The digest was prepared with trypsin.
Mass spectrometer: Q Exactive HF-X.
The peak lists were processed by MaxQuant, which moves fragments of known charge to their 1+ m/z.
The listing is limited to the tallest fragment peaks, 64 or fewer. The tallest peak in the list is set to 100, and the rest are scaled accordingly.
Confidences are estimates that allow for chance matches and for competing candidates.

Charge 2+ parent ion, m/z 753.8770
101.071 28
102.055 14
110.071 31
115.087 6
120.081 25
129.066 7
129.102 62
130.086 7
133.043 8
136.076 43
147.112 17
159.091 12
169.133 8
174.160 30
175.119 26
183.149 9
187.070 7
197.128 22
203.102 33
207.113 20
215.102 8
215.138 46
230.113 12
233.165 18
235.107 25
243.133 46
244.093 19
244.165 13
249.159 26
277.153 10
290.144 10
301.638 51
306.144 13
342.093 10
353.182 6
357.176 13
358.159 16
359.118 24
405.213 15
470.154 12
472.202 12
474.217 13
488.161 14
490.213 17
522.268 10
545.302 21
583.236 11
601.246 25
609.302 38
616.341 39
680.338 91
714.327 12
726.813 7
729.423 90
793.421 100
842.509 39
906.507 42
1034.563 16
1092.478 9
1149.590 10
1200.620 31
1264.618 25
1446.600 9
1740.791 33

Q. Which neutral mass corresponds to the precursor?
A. 1505.739 Da, where the mass equals 2 times (m/z − 1.00728).

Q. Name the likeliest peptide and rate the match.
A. IEDDQILASSM(ox)LR
Estimated confidence: firm

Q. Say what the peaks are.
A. 175.119: y1; 522.268: y4; 609.302: y5; 680.338: y6; 793.421: y7; 906.507: y8; 1034.563: y9; 1149.590: y10; 1264.618: y11; 243.133: b2; 358.159: b3; 601.246: b5; 714.327: b6; 545.302: y5-CH4SO; 616.341: y6-CH4SO; 729.423: y7-CH4SO; 842.509: y8-CH4SO; 1200.620: y11-CH4SO; 583.236: b5-H2O; 215.138: a2; 357.176: int. DQI; 359.118: int. DDQ; 472.202: int. DDQI; 488.161: int. EDDQ; 101.071: immonium Q; 102.055: immonium E

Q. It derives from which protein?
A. Adipocyte enhancer-binding protein 1 isoform X1 (aebp1.S, A0A1L8GRV7), residues 440 to 452; the same sequence is also encoded elsewhere (other genes: 1).